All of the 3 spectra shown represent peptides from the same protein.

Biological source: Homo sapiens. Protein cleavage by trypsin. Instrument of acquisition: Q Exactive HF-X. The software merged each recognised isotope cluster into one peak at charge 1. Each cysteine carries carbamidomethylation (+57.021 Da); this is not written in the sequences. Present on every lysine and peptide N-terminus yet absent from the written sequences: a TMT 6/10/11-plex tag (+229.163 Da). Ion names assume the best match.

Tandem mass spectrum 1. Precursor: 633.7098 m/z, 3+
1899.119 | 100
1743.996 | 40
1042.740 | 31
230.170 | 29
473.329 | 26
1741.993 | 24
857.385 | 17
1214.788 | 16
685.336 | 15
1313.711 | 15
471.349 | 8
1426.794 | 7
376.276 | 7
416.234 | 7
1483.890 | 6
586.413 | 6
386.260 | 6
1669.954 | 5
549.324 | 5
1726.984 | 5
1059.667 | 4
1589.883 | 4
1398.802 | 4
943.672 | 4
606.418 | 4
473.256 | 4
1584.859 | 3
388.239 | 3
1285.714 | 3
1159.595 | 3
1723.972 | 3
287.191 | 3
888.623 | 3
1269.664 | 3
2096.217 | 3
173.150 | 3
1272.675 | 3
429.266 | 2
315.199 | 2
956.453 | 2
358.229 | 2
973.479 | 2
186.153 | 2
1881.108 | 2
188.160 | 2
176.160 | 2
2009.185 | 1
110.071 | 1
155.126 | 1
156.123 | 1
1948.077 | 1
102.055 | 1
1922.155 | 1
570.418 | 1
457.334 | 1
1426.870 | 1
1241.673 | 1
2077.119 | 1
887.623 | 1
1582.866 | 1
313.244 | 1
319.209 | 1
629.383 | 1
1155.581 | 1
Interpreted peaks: 376.276 [y1 +K], 473.329 [y2 +P], 586.413 [y3 +L], 943.672 [y4 +K], 1042.740 [y5 +V], 1214.788 [y7 +GD], 1426.870 [y9 +PD], 1483.890 [y10 +G], 287.191 [b1 +G], 416.234 [b2 +E], 473.256 [b3 +G], 685.336 [b5 +PD], 857.385 [b7 +GD], 956.453 [b8 +V], 1313.711 [b9 +K], 1426.794 [b10 +L], 388.239 [a2], 1285.714 [a9], 1398.802 [a10], 1899.119 [p], 570.418 [internal-VKL], 629.383 [internal-GDVK], 102.055 [E immonium], 230.170 [cleaved tag]
Potential peptides:
1. GEGPDGDVKLPK: 99%

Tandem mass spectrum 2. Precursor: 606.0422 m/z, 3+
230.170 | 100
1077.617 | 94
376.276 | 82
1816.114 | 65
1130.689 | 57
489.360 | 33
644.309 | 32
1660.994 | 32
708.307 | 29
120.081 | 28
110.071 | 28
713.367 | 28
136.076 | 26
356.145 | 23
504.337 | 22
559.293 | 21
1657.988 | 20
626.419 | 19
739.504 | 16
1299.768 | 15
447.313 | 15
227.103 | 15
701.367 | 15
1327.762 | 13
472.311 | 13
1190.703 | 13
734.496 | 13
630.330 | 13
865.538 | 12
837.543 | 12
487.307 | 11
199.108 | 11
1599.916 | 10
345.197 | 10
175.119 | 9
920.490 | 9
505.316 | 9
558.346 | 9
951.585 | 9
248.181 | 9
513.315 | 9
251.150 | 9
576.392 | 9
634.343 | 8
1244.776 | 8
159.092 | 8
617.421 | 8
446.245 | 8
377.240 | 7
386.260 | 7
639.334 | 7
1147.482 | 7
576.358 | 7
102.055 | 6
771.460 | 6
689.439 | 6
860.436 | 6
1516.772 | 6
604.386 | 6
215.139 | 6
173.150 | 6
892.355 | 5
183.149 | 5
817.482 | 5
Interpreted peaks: 376.276 [y1 +K], 489.360 [y2 +L], 626.419 [y3 +H], 739.504 [y4 +L], 951.585 [y6 +PD], 377.240 [b1 +F], 734.496 [b2 +K], 865.538 [b3 +M], 1077.617 [b5 +PD], 1190.703 [b6 +L], 1327.762 [b7 +H], 837.543 [a3], 1299.768 [a7], 1816.114 [p], 110.071 [H immonium], 120.081 [F immonium], 230.170 [cleaved tag]
Potential peptides:
1. FKMPDLHLK: 99%

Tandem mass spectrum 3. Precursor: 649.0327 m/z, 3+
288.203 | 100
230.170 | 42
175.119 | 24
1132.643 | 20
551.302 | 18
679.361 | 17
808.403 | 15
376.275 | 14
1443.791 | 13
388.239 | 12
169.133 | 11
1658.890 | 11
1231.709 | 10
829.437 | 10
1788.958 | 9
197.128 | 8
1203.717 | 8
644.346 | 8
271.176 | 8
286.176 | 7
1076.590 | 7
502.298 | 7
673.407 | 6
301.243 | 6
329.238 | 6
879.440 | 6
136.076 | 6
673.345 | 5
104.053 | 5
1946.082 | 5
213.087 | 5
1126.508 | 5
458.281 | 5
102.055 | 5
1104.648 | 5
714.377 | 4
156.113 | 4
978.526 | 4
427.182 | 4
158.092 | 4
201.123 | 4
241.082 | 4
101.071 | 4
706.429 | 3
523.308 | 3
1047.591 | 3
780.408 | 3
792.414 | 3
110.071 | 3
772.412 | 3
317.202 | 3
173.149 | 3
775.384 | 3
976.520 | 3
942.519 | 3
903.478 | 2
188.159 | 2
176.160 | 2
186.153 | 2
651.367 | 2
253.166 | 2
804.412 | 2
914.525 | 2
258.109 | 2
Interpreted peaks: 175.119 [y1 +R], 288.203 [y2 +I], 502.298 [y4 +VD], 714.377 [y6 +PD], 329.238 [b1 +V], 458.281 [b2 +E], 644.346 [b4 +GE], 775.384 [b5 +M], 1132.643 [b6 +K], 1231.709 [b7 +V], 1443.791 [b9 +PD], 158.092 [y1-NH3], 271.176 [y2-NH3], 301.243 [a1], 1104.648 [a6], 1203.717 [a7], 169.133 [internal-VP-CO], 197.128 [internal-VP], 213.087 [internal-PD], 427.182 [internal-PDVD], 102.055 [E immonium], 104.053 [M immonium], 230.170 [cleaved tag]
Potential peptides:
1. VEGEMKVPDVDIR: 99%

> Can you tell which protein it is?
Neuroblast differentiation-associated protein AHNAK (AHNAK, Q09666).